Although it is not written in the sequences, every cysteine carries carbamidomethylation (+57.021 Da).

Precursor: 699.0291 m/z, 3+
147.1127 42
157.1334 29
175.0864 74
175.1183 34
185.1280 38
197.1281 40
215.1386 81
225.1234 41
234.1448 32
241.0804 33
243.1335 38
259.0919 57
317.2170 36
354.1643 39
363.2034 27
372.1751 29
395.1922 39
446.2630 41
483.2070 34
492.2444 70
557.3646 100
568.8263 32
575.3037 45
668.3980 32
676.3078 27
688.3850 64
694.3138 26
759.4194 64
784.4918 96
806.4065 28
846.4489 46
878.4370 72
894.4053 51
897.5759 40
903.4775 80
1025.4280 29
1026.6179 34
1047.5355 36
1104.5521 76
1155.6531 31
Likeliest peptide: IAW[Oxidation]PPPAELGGSGSALEEGIK (70%)
Observed mass: 2094.065 Da
Annotation: 147.1127 (y1); 157.1334 (a2); 185.1280 (b2); 317.2170 (y3); 354.1643 (internal LEE-H2O); 363.2034 (internal PPPA); 372.1751 (internal LEE); 395.1922 (internal PPAE); 446.2630 (y4); 492.2444 (internal PPPAE); 575.3037 (y5); 688.3850 (y6); 759.4194 (y7); 806.4065 (y17(2+)); 846.4489 (y8); 878.4370 (b8); 903.4775 (y9); 1047.5355 (y11); 1104.5521 (y12)

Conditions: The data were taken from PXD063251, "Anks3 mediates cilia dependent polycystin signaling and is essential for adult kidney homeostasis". organism=Mus musculus. Anti-Anks3 immunoprecipitation with Protein G magnetic beads; SDS-PAGE, 75 kDa band excised, in-gel reduction, alkylation and trypsin digestion; nanoACQUITY C18 nanoLC, Orbitrap HCD MS/MS, label-free quantitation, triplicate injections. Conditions of this sample: strain: Pkd1 flox/flox; Pax8rtTA; TetOCre; material: primary kidney cell culture; extract: anti-Anks3 immunoprecipitate, 75 kDa gel band. The digesting enzyme was trypsin. Which instrument? Q Exactive Plus.